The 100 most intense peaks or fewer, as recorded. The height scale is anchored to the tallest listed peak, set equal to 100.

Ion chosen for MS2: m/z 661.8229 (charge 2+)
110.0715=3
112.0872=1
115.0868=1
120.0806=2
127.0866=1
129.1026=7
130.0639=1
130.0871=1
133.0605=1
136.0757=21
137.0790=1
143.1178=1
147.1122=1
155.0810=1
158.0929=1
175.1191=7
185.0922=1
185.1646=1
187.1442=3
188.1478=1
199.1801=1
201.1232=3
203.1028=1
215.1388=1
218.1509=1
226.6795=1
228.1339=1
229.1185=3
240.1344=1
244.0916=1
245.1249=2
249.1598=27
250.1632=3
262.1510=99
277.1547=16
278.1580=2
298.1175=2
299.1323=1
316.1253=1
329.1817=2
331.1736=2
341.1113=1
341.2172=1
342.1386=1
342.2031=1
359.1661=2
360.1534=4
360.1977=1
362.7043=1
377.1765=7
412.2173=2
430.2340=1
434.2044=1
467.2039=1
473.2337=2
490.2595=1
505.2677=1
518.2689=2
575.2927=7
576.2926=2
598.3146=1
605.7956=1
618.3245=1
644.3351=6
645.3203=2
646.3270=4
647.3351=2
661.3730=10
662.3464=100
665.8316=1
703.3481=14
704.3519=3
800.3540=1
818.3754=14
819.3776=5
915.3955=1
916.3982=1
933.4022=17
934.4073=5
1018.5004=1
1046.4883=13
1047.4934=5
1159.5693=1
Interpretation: YLLDN(+0.98)GAGGTGQR - confident, 99%
Formula: C55H87N17O21 | Calculated mass: 1321.6262 Da | Precursor mass error: +3.8 ppm | Share of listed intensity explained: 39% | Bond coverage: 10 of 12 | Measured neutral mass: 1321.631 Da | Order taken from the database: G9-T10, G11-Q12
What each peak is: 175.12 = y1; 360.20 = y3; 518.27 = y5; 575.29 = y6; 646.33 = y7; 703.35 = y8; 818.38 = y9; 933.40 = y10; 467.20 = y10²⁺; 1046.49 = y11; 1159.57 = y12; 277.15 = b2; 505.27 = b4; 158.09 = y1-NH3; 915.40 = y10-H2O; 249.16 = a2; 201.12 = int(LD-CO); 229.12 = int(LD); 244.09 = int(N(+0.98)GA); 342.20 = int(LLD); 112.09 = immonium R-NH3; 136.08 = immonium Y; 137.08 = immonium Y+i; 250.16 = a2+i; 278.16 = b2+i; 576.29 = y6+i; 647.34 = y7+i; 704.35 = y8+i; 819.38 = y9+i; 916.40 = y10-H2O+i; 934.41 = y10+i; 1047.49 = y11+i

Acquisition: The proteins were cleaved with trypsin. These are HCD spectra acquired on Q Exactive.